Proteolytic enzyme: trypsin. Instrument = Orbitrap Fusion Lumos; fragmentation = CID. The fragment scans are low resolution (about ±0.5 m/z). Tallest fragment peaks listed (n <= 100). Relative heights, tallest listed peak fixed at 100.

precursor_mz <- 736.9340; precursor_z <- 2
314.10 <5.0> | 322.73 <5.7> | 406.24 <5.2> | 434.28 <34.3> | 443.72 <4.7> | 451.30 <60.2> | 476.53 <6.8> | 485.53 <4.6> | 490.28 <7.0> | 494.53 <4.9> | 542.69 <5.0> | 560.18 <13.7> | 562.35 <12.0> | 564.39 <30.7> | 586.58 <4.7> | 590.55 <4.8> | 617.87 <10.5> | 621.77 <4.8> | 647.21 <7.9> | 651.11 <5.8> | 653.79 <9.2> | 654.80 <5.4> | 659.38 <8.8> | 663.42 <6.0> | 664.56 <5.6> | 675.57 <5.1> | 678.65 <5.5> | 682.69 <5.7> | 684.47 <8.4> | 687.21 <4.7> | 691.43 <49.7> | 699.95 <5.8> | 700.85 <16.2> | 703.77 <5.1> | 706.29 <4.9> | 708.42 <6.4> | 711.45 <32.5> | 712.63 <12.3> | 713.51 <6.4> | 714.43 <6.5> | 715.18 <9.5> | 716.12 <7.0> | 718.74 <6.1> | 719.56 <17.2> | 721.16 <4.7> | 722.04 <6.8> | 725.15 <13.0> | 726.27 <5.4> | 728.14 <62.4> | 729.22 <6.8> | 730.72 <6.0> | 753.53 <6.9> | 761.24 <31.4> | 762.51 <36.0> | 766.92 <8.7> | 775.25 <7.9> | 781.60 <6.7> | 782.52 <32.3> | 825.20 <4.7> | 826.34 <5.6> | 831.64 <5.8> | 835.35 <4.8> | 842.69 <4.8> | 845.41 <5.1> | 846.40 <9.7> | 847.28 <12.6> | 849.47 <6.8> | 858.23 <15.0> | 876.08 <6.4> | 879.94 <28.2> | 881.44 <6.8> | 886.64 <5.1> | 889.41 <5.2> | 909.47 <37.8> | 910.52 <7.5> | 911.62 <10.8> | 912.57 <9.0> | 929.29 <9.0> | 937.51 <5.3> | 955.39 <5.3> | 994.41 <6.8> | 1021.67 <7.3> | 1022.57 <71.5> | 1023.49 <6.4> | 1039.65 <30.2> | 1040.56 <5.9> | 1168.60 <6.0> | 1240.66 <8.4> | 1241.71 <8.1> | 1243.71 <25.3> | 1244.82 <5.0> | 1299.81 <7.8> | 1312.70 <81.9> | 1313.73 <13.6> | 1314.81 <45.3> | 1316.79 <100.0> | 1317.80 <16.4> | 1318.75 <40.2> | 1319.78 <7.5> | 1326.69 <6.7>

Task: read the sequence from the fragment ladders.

Charge 2+ and m/z 736.9340 put the neutral mass of the precursor at 1471.853 Da.

The y ions, taken from the C-terminus, build up from water plus a proton (19.018):
y1 451.30: +432.28 = K(+304.21)
y2 564.39: +113.09 = L/I
y3 711.45: +147.06 = F
y4 782.52: +71.07 = A
y5 911.62: +129.10 = E
y6 1039.65: +128.03 = Q
Gap between the last y ion and the whole peptide (MH+): 433.21 = E with the terminal +304.21

b fragments, read from the N-terminus, starting with one proton (1.007):
b1 434.28: +433.27 = E with the terminal +304.21
b2 562.35: +128.07 = Q
b3 691.43: +129.08 = E
b4 762.51: +71.08 = A
b5 909.47: +146.96 = F
b6 1022.57: +113.10 = L/I
End of the b ladder to MH+ - H2O: 432.28 = K(+304.21)

The spectrum matches (+304.21)-EQEAFIK(+304.21), whose calculated mass is 1471.853 Da. These steps cannot tell L from I.

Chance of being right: 0.98
Identified fragments: 1022.57 b6 | 728.14 precursor-18^2+ | 451.30 y1 | 691.43 b3 | 909.47 b5 | 762.51 b4 | 434.28 b1 | 711.45 y3 | 782.52 y4 | 564.39 y2 | 1039.65 y6 | 712.63 y3 isotope | 562.35 b2 | 911.62 y5 | 910.52 b5 isotope | 1021.67 y6-18 | 881.44 a5 | 1023.49 b6 isotope | 663.42 a3 | 1040.56 y6 isotope | 406.24 a1